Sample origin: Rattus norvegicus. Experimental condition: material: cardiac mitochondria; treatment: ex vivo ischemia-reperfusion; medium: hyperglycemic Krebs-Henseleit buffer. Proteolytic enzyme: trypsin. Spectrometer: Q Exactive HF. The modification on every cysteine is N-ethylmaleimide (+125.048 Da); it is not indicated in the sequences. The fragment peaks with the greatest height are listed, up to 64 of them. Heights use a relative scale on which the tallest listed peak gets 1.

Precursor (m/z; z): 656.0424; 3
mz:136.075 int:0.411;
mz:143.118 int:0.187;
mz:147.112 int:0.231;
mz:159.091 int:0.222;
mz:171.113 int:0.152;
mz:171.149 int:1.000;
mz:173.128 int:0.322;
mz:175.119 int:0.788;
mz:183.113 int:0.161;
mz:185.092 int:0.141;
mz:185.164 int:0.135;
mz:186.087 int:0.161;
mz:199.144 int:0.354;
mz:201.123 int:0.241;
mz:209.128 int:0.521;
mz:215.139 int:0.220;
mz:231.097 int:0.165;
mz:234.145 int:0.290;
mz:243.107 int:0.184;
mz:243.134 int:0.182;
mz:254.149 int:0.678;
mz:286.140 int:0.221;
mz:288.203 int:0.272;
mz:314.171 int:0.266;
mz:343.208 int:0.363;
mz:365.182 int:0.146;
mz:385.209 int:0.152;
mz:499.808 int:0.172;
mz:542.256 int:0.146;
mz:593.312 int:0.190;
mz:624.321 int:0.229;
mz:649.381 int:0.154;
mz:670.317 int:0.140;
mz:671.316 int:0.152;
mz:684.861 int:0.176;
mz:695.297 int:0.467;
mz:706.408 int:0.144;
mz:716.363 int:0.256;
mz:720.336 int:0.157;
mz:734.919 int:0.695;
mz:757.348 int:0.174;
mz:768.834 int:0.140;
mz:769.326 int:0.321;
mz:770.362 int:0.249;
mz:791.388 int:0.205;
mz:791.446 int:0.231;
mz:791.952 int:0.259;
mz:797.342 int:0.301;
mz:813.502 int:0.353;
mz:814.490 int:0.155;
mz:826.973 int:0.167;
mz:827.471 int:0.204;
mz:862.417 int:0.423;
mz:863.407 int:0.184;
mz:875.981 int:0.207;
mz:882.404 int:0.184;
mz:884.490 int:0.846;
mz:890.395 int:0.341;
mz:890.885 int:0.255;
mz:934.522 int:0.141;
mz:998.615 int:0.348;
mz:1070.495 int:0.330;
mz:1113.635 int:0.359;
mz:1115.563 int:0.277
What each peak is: 175.119 = y1 +R, 288.203 = y2 +I, 813.502 = y8, 998.615 = y10 +GK, 499.808 = y10++, 1113.635 = y11 +D, 649.381 = y13++ +AI, 706.408 = y14++ +N, 734.919 = y15++ +G, 791.446 = y16++ +L, 826.973 = y17++ +A, 884.490 = y18++ +D, 199.144 = b2 +VV, 314.171 = b3 +D, 385.209 = b4 +A, 875.981 = y18-NH3++, 171.149 = a2, 243.107 = int GNA, 254.149 = int GPV, 286.140 = int VDA, 791.952 = y16++ 13C, 827.471 = y17++ 13C
Top hit: VVDALGNAIDGKGPVGSKIR (almost certain, 99%)
Elemental formula: C85H148N26O27; Calculated monoisotopic mass: 1965.1007 Da; Explained intensity: 45%; Precursor neutral mass: 1965.105 Da; Order not fixed by the main ion series: A8-I9, G11-K12, G13-K18